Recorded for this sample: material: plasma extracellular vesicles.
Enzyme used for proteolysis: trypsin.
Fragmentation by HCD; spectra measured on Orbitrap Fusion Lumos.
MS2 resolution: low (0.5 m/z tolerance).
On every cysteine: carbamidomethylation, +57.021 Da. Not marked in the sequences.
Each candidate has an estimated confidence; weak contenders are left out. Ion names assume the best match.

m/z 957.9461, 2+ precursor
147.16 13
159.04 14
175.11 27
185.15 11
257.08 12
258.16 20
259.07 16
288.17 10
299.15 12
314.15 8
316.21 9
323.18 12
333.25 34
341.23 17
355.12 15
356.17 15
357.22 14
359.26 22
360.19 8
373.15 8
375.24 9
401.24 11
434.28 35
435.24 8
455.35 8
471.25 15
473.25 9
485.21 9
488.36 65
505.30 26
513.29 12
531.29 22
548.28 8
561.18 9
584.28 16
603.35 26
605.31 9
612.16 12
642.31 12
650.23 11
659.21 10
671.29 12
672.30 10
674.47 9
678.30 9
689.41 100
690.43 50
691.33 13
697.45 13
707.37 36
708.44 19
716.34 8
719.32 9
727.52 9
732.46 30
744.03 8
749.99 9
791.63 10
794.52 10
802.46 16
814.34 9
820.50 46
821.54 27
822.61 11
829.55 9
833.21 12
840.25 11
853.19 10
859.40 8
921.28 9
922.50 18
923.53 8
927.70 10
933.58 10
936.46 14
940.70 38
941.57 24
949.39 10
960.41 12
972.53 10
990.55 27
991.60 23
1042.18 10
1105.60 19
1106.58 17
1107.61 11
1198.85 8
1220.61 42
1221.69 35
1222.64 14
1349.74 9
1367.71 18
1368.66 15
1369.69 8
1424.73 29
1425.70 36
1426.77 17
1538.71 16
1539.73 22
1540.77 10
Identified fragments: 147.16 (y1) | 333.25 (y2) | 434.28 (y3) | 505.30 (y4) | 707.37 (y5) | 820.50 (y6) | 933.58 (y7) | 990.55 (y8) | 1105.60 (y9) | 1220.61 (y10) | 1367.71 (y11) | 1424.73 (y12) | 1538.71 (y13) | 175.11 (b2) | 548.28 (b6) | 316.21 (y2-NH3) | 689.41 (y5-H2O) | 802.46 (y6-H2O) | 972.53 (y8-H2O) | 258.16 (b3-H2O) | 359.26 (b4-H2O) | 473.25 (b5-H2O) | 531.29 (b6-NH3) | 678.30 (b7-NH3) | 159.04 (immonium W) | 435.24 (y3 isotope) | 690.43 (y5-H2O isotope) | 708.44 (y5 isotope) | 821.54 (y6 isotope) | 1221.69 (y10 isotope) | 1368.66 (y11 isotope)
First choice: SSTTNGFDDGIIW(+15.99)ATWK - 75%; else other - 25%